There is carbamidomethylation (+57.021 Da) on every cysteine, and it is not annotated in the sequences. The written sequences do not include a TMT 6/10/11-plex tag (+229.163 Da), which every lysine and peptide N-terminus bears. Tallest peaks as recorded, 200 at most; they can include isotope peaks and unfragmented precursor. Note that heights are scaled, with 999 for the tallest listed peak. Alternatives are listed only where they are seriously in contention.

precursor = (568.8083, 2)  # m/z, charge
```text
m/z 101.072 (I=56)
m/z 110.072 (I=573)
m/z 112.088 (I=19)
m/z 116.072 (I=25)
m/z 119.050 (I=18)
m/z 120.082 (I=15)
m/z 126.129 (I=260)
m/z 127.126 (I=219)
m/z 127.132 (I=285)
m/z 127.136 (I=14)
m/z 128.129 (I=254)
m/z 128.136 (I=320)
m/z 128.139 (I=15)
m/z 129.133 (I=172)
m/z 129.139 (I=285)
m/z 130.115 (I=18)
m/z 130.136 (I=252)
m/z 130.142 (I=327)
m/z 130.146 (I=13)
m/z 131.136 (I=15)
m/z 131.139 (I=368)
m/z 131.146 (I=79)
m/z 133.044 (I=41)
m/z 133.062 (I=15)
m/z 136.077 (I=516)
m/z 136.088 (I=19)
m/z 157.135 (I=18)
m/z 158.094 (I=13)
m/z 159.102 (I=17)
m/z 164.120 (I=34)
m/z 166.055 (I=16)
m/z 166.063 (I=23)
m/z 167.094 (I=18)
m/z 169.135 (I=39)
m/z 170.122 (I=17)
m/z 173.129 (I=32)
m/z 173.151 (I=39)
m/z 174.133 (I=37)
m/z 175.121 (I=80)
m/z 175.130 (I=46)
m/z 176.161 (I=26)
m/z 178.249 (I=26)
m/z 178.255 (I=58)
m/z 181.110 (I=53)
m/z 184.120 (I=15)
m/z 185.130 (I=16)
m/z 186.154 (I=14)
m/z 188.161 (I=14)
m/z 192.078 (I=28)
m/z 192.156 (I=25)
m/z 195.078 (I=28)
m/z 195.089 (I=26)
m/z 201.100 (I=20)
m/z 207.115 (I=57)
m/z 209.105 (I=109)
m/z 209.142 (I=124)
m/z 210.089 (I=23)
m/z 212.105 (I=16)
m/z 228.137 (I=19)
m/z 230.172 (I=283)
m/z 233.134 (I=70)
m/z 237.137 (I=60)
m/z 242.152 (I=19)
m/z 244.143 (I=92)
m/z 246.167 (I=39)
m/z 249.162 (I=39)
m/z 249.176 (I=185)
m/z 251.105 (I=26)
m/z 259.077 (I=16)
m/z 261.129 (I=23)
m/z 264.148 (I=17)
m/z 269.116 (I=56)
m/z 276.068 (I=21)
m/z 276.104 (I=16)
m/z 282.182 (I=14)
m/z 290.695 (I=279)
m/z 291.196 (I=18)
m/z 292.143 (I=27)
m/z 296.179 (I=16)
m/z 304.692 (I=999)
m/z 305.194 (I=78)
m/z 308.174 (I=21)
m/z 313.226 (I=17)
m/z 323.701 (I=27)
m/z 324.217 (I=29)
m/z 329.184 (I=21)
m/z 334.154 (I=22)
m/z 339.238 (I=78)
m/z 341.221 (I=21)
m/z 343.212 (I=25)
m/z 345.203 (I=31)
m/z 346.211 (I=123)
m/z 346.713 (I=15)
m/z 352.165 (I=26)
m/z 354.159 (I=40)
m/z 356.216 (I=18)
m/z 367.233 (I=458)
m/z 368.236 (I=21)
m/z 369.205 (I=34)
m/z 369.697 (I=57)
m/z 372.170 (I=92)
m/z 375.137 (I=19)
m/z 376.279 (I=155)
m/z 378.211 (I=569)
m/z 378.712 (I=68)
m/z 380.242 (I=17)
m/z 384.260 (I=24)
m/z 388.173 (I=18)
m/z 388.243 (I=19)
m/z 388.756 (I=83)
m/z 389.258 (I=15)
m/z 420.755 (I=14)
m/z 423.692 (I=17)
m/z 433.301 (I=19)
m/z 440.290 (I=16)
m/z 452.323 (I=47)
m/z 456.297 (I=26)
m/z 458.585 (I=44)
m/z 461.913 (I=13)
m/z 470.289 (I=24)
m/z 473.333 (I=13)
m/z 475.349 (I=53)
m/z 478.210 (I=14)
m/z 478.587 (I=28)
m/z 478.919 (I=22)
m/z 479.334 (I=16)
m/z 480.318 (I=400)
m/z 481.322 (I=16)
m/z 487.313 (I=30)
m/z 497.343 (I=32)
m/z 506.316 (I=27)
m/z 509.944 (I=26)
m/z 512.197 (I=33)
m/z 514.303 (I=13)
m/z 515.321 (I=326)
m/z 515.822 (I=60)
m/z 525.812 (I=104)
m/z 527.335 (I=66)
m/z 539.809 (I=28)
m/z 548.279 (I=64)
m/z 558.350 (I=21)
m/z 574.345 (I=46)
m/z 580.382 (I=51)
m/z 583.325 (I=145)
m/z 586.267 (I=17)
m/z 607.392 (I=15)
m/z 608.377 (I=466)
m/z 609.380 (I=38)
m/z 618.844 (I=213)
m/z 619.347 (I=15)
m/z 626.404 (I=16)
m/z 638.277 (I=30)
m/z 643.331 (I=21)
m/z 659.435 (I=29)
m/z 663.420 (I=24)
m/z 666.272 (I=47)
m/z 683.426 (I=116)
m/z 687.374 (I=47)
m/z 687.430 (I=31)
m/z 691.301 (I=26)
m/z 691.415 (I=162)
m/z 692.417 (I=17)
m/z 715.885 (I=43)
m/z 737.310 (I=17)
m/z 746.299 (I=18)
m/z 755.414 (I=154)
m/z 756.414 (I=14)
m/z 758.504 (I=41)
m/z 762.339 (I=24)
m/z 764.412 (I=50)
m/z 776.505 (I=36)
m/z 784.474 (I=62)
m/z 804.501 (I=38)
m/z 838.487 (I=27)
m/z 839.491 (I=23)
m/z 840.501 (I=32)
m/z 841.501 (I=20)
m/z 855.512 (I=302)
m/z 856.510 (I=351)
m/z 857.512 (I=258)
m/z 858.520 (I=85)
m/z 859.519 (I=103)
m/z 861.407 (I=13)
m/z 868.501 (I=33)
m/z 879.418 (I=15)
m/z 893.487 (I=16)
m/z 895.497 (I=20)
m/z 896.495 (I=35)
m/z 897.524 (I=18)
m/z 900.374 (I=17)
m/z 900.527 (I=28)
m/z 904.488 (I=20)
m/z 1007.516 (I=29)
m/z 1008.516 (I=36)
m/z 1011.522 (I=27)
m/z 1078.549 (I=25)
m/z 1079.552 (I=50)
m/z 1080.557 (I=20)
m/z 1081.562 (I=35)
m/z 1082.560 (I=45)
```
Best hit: HLQM[Oxidation]LYS, probability 0.95
Modified residues: oxidation on M4
Calculated monoisotopic mass: 1135.5899 Da
Mass error: +10.7 ppm
Explained intensity: 47%
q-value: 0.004
Neutral mass: 1135.602 Da
Peptide ends: one end was not made by the enzyme
Stretches of unproven order: Y6-S7
Fragment assignments:
269.12 y2 +YS
367.23 b1 +H
480.32 b2 +L
608.38 b3 +Q
755.41 b4 +M[Oxidation]
378.21 b4 2+
868.50 b5 +L
251.11 y2-H2O
691.42 b4-CH4SO
369.21 b4-H2O 2+
369.70 b4-NH3 2+
804.50 b5-CH4SO
339.24 a1
452.32 a2
580.38 a3
840.50 a5
101.07 imm. Q
110.07 imm. H
136.08 imm. Y
230.17 intact tag
126.13 reporter
127.13 reporter
127.13 reporter
127.14 reporter
128.13 reporter
128.14 reporter
128.14 reporter
129.13 reporter
129.14 reporter
130.14 reporter
130.14 reporter
130.15 reporter
131.14 reporter
131.14 reporter
131.15 reporter
368.24 b1 13C
378.71 b4 2+ 13C
481.32 b2 13C
609.38 b3 13C
692.42 b4-CH4SO 13C
756.41 b4 13C
841.50 a5 13C

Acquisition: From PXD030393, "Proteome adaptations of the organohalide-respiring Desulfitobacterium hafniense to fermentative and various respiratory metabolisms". Organism(s): Desulfitobacterium hafniense DCB-2. The sample: strain: DCB-2; material: cells; extract: OFF-Gel peptide fraction; fraction: 09. Enzymatic digestion was performed using trypsin. The peptide ions were fragmented by HCD; the mass spectrometer was Orbitrap Fusion Lumos.